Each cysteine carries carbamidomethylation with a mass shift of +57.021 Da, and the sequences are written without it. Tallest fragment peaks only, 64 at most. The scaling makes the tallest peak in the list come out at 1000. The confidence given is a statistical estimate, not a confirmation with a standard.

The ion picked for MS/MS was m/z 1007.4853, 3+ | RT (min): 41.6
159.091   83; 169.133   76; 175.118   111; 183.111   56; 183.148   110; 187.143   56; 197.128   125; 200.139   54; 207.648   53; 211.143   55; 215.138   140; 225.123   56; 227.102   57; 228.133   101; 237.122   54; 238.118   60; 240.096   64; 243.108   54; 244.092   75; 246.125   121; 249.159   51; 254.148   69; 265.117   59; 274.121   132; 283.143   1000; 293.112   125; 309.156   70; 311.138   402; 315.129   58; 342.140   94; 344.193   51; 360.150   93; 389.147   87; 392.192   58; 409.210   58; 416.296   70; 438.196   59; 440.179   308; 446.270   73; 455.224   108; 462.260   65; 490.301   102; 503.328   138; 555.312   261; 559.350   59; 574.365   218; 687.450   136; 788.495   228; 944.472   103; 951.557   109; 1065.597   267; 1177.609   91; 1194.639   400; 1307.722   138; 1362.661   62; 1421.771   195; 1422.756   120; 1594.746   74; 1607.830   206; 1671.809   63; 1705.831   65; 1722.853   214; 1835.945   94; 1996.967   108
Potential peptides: {"FYEINSGTICIDGENIENYTLASLRK": "confident, 99%"}
Modified residues: only the fixed ones
Chemical formula: C132H206N34O45S
Calculated mass: 3019.4597 Da
Matched intensity: 67%
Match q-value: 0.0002
Measured neutral mass: 3019.434 Da
Residues whose order the peaks leave open: F1-Y2, I4-C10, G13-E14, L24-K26
Fragment matches:
159.091   83 <?>; 169.133   76 <?>; 175.118   111 <?>; 183.111   56 <?>; 183.148   110 <?>; 187.143   56 <int(TI-CO)>; 197.128   125 <int(TI-H2O)>; 200.139   54 <y3-NH3^2+>; 207.648   53 <?>; 211.143   55 <?>; 215.138   140 <int(TI)>; 225.123   56 <?>; 227.102   57 <?>; 228.133   101 <int(IN)>; 237.122   54 <int(YT-CO)>; 238.118   60 <?>; 240.096   64 <?>; 243.108   54 <?>; 244.092   75 <int(EN)>; 246.125   121 <int(IC-CO)>; 249.159   51 <?>; 254.148   69 <?>; 265.117   59 <int(YT)>; 274.121   132 <int(IC)>; 283.143   1000 <a2>; 293.112   125 <int(YE)>; 309.156   70 <?>; 311.138   402 <b2>; 315.129   58 <?>; 342.140   94 <?>; 344.193   51 <?>; 360.150   93 <int(NSGT)>; 389.147   87 <int(CID)>; 392.192   58 <?>; 409.210   58 <?>; 416.296   70 <y3>; 438.196   59 <?>; 440.179   308 <b3>; 446.270   73 <?>; 455.224   108 <?>; 462.260   65 <?>; 490.301   102 <?>; 503.328   138 <y4>; 555.312   261 <?>; 559.350   59 <?>; 574.365   218 <y5>; 687.450   136 <y6>; 788.495   228 <y7>; 944.472   103 <?>; 951.557   109 <y8>; 1065.597   267 <y9>; 1177.609   91 <?>; 1194.639   400 <y10>; 1307.722   138 <y11>; 1362.661   62 <?>; 1421.771   195 <y12>; 1422.756   120 <?>; 1594.746   74 <?>; 1607.830   206 <y14>; 1671.809   63 <?>; 1705.831   65 <y15-NH3>; 1722.853   214 <y15>; 1835.945   94 <y16>; 1996.967   108 <?>

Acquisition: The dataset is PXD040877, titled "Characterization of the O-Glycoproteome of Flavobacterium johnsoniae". The sample originates from Flavobacterium johnsoniae UW101. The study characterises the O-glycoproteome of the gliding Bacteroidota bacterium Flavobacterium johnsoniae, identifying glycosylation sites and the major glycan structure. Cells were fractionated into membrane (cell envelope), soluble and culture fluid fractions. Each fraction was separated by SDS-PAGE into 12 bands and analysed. Cells fractionated into membrane, soluble and culture fluid; SDS-PAGE, 12 gel bands excised, in-gel trypsin digestion; label-free LC-MS/MS on Orbitrap Fusion Lumos. Conditions of this sample: strain: UW101; material: soluble fraction; extract: SDS-PAGE gel bands, trypsin digest. The proteins were cleaved with trypsin. The peptides were measured on Orbitrap Fusion Lumos.